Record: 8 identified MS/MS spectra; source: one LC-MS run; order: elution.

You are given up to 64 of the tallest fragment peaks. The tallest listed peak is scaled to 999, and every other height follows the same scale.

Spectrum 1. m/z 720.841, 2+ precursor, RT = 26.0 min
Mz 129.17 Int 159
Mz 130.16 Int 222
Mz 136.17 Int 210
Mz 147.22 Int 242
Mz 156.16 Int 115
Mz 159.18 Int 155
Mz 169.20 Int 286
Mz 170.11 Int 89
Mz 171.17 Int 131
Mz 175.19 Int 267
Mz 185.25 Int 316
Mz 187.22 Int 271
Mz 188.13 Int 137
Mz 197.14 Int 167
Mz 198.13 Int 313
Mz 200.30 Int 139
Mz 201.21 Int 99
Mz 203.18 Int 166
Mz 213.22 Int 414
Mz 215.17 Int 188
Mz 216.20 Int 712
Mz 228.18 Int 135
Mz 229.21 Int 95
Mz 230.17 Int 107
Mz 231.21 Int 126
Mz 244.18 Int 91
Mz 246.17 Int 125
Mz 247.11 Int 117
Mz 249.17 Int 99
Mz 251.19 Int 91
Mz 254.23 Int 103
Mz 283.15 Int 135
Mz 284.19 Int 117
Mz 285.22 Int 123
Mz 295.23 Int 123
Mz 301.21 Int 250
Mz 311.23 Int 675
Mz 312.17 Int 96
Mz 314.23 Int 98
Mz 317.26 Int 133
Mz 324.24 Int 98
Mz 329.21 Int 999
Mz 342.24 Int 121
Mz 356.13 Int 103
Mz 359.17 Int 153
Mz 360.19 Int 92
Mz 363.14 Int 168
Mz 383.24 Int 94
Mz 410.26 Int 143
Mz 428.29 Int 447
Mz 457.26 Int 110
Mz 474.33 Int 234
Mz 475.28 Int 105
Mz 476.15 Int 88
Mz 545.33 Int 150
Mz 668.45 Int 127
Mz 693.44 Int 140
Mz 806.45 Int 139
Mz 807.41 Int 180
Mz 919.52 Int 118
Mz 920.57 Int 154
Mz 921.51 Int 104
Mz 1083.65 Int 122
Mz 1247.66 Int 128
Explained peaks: 175.19 (y1 +R), 474.33 (y4 +PSD), 545.33 (y5 +A), 806.45 (y7 +NF), 919.52 (y8 +L), 231.21 (b2 +TE), 359.17 (b3 +Q), 457.26 (y4-NH3), 213.22 (b2-H2O), 342.24 (b3-NH3), 203.18 (a2), 136.17 (immonium Y)
First choice: TEQYLNFAPSDR (prob. 90%)

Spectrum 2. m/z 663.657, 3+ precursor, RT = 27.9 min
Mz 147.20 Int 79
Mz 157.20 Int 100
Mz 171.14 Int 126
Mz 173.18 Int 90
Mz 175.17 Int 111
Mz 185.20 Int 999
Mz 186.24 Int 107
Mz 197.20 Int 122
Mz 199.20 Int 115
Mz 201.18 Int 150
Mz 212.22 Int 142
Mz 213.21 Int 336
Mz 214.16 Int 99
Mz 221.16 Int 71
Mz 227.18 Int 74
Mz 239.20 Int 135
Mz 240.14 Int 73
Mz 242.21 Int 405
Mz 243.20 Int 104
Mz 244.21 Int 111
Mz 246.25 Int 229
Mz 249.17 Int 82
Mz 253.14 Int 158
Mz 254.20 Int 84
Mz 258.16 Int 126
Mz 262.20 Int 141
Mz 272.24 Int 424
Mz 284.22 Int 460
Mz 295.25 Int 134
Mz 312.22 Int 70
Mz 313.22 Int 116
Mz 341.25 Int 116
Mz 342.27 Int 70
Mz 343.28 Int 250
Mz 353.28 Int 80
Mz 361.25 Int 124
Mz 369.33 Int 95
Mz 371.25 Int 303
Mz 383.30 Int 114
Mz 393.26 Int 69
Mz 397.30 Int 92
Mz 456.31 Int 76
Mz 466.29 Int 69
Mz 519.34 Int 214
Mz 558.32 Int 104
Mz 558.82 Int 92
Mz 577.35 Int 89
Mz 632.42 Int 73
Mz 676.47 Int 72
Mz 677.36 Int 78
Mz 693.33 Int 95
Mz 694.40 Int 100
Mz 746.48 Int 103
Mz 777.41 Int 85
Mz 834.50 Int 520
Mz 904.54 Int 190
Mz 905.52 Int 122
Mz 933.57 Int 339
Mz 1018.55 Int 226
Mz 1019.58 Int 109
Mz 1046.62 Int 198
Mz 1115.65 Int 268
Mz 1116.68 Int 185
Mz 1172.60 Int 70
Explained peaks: 147.20 (y1 +K), 262.20 (y2 +D), 253.14 (y4^2 +NE), 693.33 (y6 +TS), 242.21 (b3 +GAL), 341.25 (b4 +V), 933.57 (b9), 244.21 (y2-H2O), 676.47 (y6-NH3), 313.22 (a4)
First choice: GALVVIQHDTFDTSNEDK (prob. 90%)

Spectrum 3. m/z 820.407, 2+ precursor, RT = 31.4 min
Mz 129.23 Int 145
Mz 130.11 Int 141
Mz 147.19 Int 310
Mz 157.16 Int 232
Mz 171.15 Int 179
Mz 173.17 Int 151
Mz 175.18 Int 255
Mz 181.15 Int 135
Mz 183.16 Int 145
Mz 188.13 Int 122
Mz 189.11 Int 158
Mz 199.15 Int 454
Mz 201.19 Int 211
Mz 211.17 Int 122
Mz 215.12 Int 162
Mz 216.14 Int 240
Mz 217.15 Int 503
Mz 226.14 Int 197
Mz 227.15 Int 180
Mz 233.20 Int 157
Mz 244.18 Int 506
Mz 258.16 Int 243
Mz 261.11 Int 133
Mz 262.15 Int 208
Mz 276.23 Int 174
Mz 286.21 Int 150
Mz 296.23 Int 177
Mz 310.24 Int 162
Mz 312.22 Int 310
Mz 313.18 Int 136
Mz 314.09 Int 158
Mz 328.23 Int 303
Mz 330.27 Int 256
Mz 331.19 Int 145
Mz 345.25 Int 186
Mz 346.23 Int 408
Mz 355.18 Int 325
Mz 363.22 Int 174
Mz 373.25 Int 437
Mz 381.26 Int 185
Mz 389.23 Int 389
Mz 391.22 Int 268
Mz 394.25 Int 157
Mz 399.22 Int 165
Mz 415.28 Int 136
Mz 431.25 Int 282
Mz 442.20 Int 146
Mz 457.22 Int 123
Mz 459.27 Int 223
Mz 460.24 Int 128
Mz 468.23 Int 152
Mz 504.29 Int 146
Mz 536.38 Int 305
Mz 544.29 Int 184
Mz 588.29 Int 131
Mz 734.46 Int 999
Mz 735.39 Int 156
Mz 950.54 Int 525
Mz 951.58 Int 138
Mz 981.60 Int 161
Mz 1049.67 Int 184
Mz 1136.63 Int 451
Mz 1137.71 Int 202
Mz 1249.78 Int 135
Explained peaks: 147.19 (y1 +K), 276.23 (y2 +E), 389.23 (y3 +I), 536.38 (y4 +F), 734.46 (y6 +PT), 950.54 (y8 +SE), 1049.67 (y9 +V), 1136.63 (y10 +S), 1249.78 (y11 +L), 175.18 (b2 +SS), 262.15 (b3 +S), 391.22 (b4 +E), 504.29 (b5 +L), 129.23 (y1-H2O), 258.16 (y2-H2O), 157.16 (b2-H2O), 244.18 (b3-H2O), 373.25 (b4-H2O), 363.22 (a4), 735.39 (y6 isotope), 951.58 (y8 isotope), 1137.71 (y10 isotope)
First choice: SSSELSVSEPTFIEK (prob. 99%)

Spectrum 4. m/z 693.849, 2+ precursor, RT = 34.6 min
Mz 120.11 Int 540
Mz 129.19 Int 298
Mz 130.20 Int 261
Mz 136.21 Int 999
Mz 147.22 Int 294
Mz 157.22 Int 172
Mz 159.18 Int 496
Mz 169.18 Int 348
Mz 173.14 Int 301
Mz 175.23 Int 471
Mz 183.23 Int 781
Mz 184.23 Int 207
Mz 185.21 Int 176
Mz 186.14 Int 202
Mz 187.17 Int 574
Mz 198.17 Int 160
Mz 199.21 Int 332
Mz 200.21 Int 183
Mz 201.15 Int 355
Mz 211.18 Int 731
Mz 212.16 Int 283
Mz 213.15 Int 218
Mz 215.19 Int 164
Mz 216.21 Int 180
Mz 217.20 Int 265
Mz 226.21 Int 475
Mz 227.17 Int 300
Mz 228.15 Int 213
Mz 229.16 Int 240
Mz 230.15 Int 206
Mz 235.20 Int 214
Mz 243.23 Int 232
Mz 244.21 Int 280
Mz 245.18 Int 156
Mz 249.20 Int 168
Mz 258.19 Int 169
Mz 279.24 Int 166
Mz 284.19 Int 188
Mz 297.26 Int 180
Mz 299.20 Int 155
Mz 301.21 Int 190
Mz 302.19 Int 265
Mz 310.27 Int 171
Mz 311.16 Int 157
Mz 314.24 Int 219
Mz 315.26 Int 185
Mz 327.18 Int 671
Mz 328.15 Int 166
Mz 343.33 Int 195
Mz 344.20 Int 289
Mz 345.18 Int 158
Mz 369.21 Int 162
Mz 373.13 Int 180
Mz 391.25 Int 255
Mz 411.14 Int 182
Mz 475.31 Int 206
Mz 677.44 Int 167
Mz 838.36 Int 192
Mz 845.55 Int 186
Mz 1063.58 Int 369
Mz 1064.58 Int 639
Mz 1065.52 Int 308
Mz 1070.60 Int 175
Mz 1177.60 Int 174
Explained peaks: 175.23 (y1 +R), 391.25 (y3 +SE), 1063.58 (y9), 211.18 (b2 +IP), 157.22 (y1-H2O), 183.23 (a2), 120.11 (immonium F)
First choice: IPLPESPFDSER (prob. 90%)

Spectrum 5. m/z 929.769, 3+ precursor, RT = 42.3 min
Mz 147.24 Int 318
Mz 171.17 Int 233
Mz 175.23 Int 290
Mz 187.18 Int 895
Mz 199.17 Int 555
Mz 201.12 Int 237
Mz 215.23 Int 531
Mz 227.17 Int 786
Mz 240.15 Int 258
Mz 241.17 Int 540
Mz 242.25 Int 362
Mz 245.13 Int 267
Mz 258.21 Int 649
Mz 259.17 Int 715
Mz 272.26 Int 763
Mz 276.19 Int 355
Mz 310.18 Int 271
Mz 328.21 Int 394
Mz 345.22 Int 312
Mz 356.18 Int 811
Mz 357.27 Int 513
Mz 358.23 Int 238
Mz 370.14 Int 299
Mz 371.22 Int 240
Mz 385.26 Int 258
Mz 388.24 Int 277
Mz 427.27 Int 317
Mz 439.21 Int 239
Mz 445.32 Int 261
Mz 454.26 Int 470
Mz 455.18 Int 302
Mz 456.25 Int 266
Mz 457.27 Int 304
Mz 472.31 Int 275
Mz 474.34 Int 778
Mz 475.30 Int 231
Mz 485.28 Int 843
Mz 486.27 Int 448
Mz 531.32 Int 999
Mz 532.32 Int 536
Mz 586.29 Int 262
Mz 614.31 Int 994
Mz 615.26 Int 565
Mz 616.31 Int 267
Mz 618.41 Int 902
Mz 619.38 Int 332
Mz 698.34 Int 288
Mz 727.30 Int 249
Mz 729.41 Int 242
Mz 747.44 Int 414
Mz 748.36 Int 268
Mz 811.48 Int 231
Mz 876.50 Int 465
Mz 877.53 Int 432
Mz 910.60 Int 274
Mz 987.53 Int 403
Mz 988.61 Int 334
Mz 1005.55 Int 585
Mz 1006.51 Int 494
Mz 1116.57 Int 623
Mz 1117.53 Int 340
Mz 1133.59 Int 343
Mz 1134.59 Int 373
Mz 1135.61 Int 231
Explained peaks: 147.24 (y1 +K), 276.19 (y2 +E), 474.34 (y4 +PT), 531.32 (y5 +G), 618.41 (y6 +S), 747.44 (y7 +E), 876.50 (y8 +E), 1005.55 (y9 +E), 1133.59 (y10 +Q), 215.23 (b2 +TL), 272.26 (b3 +G), 385.26 (b4 +I), 472.31 (b5 +S), 729.41 (y7-H2O), 811.48 (b8-H2O), 910.60 (b9-H2O), 187.18 (a2), 475.30 (y4 isotope), 619.38 (y6 isotope)
First choice: TLGISLDEVPEEEEIQEEESGPTEK (prob. 99%)

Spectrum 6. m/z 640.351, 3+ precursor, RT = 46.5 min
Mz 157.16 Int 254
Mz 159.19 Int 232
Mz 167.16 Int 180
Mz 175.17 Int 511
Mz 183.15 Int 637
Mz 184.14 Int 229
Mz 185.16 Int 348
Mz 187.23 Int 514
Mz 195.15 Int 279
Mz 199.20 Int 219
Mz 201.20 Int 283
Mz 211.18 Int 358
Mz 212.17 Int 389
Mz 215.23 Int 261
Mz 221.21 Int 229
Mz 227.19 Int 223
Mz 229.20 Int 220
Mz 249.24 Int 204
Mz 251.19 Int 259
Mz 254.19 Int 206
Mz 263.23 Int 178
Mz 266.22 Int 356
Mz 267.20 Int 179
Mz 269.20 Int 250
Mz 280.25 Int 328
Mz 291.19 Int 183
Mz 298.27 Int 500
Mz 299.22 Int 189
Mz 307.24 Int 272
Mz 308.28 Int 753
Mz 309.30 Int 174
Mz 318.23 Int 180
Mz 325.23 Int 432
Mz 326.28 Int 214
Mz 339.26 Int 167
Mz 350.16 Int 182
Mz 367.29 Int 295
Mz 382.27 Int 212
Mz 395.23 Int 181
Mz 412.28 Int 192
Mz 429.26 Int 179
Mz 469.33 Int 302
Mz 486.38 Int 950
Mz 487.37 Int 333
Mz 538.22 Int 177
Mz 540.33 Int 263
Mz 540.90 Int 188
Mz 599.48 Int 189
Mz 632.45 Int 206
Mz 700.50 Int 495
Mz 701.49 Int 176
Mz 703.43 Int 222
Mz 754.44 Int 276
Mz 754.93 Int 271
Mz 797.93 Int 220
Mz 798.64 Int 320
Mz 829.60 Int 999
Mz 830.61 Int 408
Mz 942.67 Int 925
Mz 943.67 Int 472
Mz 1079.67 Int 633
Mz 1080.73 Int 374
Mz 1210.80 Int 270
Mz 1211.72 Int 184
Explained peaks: 175.17 (y1 +R), 486.38 (y4 +PTI), 599.48 (y5 +I), 700.50 (y6 +T), 829.60 (y7 +E), 942.67 (y8 +L), 1079.67 (y9 +H), 540.33 (y9^2), 1210.80 (y10 +M), 754.44 (y13^2 +PSL), 797.93 (y14^2 +S), 212.17 (b2 +NP), 325.23 (b3 +L), 412.28 (b4 +S), 157.16 (y1-H2O), 469.33 (y4-NH3), 307.24 (b3-H2O), 395.23 (b4-NH3), 195.15 (b2-NH3 or y3^2), 487.37 (y4 isotope), 701.49 (y6 isotope), 830.61 (y7 isotope), 943.67 (y8 isotope), 1080.73 (y9 isotope), 1211.72 (y10 isotope)
First choice: NPLSPSLMHLETIPTIR (prob. 99%)

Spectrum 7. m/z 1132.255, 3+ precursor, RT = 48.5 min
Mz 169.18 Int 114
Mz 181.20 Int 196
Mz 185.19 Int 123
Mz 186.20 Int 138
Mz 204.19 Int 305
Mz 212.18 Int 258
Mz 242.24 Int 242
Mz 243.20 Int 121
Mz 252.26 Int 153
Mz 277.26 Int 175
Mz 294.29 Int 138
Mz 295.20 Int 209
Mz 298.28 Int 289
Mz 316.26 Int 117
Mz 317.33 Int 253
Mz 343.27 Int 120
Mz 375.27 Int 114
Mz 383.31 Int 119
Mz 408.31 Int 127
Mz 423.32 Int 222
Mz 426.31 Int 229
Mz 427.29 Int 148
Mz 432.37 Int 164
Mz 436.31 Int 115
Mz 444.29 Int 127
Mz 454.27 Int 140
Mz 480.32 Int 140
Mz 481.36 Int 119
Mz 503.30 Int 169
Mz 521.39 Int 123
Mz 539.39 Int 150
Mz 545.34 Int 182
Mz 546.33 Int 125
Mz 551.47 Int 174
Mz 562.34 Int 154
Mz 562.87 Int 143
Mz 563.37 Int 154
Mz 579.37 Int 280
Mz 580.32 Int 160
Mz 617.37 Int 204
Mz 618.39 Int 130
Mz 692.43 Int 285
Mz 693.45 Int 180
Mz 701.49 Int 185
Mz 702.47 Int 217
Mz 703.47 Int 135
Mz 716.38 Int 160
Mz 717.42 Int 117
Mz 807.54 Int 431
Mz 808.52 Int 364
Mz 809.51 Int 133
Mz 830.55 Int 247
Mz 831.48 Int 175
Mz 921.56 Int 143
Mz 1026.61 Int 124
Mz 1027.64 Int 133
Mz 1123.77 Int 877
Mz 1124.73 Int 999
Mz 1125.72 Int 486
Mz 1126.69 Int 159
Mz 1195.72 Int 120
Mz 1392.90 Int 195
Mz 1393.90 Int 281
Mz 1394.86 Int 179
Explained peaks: 204.19 (y2 +GK), 317.33 (y3 +I), 432.37 (y4 +D), 545.34 (y5 +I), 701.49 (y7 +GV), 830.55 (y8 +E), 1026.61 (y10 +PV), 1123.77 (y11 +P), 1392.90 (y14 +PTA), 242.24 (b2 +LQ), 343.27 (b3 +T), 444.29 (b4 +T), 186.20 (y2-H2O), 426.31 (b4-H2O), 539.39 (b5-H2O), 702.47 (b6-H2O), 692.43 (a6)
First choice: LQTTLYPSPTAPNYQNVNPTAPPVEGVIDIGK (prob. 90%)

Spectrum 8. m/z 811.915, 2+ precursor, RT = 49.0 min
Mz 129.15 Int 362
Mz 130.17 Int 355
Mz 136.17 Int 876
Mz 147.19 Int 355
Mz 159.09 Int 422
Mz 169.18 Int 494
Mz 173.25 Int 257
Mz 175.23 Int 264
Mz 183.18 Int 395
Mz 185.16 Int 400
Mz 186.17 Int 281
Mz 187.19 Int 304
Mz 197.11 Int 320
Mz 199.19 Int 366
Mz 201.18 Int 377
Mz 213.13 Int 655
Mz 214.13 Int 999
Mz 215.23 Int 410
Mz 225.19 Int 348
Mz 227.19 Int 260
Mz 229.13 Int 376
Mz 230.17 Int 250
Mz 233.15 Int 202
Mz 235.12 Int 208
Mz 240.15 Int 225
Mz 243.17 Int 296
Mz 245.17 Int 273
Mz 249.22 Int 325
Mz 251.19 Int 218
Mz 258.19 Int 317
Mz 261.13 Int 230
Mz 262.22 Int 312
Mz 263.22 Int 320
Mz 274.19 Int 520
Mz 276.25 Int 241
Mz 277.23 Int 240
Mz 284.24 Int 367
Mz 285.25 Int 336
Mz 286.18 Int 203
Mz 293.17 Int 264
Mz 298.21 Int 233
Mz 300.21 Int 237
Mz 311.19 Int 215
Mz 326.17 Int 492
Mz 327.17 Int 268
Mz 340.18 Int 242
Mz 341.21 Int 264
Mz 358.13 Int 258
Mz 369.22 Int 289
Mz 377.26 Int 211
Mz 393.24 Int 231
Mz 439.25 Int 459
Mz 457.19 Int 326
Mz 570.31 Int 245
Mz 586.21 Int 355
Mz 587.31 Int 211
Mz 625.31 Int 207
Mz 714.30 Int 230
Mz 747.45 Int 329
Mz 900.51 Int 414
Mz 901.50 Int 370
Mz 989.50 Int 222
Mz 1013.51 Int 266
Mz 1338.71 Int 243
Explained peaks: 147.19 (y1 +K), 276.25 (y2 +E), 439.25 (y3 +Y), 586.21 (y4 +F), 714.30 (y5 +Q), 900.51 (y6 +W), 1013.51 (y7 +L), 1338.71 (y10 +PDL), 214.13 (b2 +VN), 129.15 (y1-H2O), 197.11 (b2-NH3), 136.17 (immonium Y), 159.09 (immonium W)
First choice: VNAPDLLWQFYEK (prob. 99%)

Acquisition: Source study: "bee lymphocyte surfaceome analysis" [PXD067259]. Species: Apis mellifera. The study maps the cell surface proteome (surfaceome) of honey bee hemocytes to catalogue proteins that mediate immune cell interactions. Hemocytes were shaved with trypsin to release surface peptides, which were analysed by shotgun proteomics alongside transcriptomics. Digested with trypsin. The spectra come from Orbitrap Exploris 240, and fragmentation was by HCD. Low-resolution MS/MS; allow 0.5 m/z on fragment masses.